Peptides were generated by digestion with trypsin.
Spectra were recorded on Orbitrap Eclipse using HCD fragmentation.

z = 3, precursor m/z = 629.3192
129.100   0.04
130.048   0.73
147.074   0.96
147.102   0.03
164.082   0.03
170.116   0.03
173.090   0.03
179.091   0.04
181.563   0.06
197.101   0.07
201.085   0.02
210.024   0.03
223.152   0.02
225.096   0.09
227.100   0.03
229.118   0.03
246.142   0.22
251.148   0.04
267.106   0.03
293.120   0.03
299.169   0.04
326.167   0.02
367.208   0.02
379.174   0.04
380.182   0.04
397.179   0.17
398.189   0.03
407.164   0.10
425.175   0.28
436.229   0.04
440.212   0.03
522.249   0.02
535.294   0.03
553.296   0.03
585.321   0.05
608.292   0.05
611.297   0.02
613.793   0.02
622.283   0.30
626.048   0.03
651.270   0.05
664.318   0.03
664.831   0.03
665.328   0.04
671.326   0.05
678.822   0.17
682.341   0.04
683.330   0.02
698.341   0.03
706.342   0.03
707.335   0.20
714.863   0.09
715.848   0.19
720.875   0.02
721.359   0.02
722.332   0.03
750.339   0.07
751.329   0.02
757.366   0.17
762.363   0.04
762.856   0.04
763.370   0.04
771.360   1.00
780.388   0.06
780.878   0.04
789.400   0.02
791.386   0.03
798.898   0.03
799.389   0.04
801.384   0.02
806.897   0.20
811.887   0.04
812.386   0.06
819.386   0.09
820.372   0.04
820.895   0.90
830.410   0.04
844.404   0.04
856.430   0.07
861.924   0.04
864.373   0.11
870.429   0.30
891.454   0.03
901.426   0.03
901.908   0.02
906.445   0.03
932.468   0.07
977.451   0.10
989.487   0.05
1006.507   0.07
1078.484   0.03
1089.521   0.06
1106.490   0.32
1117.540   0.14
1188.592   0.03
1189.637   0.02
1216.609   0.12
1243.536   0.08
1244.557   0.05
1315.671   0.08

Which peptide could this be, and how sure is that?
1. AESHPEVNIEHLGQVVQ (almost certain)

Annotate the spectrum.
130.048 [y1-17] | 147.074 [y1] | 173.090 [a2] | 197.101 [int(SH-28)] | 201.085 [b2] | 223.152 [int(HL-28)] | 225.096 [int(SH)] | 227.100 [int(PE)] | 229.118 [y2-17] | 246.142 [y2] | 251.148 [int(HL)] | 267.106 [int(EH)] | 299.169 [int(LGQ)] | 326.167 [int(PEV)] | 397.179 [a4] | 407.164 [b4-18] | 425.175 [b4] | 436.229 [int(HLGQ)] | 440.212 [int(PEVN)] | 622.283 [b11^2+] | 651.270 [b6] | 678.822 [b12^2+] | 707.335 [b13^2+] | 750.339 [b7] | 762.363 [b14-18^2+] | 762.856 [b14-17^2+] | 771.360 [b14^2+] | 791.386 [y14-17^2+] | 811.887 [b15-18^2+] | 812.386 [b15-17^2+] | 820.895 [b15^2+] | 861.924 [b16-17^2+] | 864.373 [b8] | 870.429 [b16^2+] | 891.454 [y8-18] | 977.451 [b9] | 1106.490 [b10]